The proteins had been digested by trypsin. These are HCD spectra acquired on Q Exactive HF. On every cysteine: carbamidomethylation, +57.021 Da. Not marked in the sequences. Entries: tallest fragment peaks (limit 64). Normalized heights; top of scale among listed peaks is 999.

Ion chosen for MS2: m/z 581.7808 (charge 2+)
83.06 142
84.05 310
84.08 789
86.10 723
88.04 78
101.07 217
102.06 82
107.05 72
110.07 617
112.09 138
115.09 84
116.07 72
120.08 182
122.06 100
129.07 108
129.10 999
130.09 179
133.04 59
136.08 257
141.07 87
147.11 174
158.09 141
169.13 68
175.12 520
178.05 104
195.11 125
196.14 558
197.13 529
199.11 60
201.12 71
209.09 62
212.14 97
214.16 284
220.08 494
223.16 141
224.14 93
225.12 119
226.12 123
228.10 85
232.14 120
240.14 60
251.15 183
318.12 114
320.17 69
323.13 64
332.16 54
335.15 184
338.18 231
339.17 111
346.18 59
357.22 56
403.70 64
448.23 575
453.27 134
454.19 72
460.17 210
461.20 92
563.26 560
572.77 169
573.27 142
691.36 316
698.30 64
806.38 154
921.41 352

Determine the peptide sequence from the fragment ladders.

The uncharged mass of the precursor at m/z 581.7808 (2+) is 1161.547 Da.

y series, reading in from the C-terminus, initial value water plus a proton (19.018):
y1 175.12: +156.10 = R
y2 335.15: +160.03 = C(+57.02)
y3 448.23: +113.08 = L/I
y4 563.26: +115.03 = D
y5 691.36: +128.10 = K
y6 806.38: +115.02 = D
y7 921.41: +115.03 = D
Gap between the last y ion and the whole peptide (MH+): 241.14 = possibly L/I + Q

From these steps alone: <241.14>DDKDLCR. I and L are not distinguished.

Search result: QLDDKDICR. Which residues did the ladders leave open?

241.14 Da is QL, whose residues add up to 241.143.
Peptide mass: 1161.545 Da (calculated).

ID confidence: 99%
Annotated peaks: 84.05 (imm Q-NH3) | 84.08 (imm K-NH3) | 86.10 (imm L/I) | 88.04 (imm D) | 101.07 (a1) | 112.09 (imm R-NH3) | 133.04 (imm C(cam)) | 158.09 (y1-NH3) | 175.12 (y1) | 214.16 (a2) | 224.14 (b2-H2O) | 225.12 (b2-NH3) | 318.12 (y2-NH3) | 335.15 (y2) | 339.17 (b3-H2O) | 346.18 (y5++) | 403.70 (y6++) | 448.23 (y3) | 454.19 (b4-H2O) | 461.20 (y7++) | 563.26 (y4) | 572.77 (precursor-H2O++) | 573.27 (precursor-NH3++) | 691.36 (y5) | 698.30 (b6-NH3) | 806.38 (y6) | 921.41 (y7)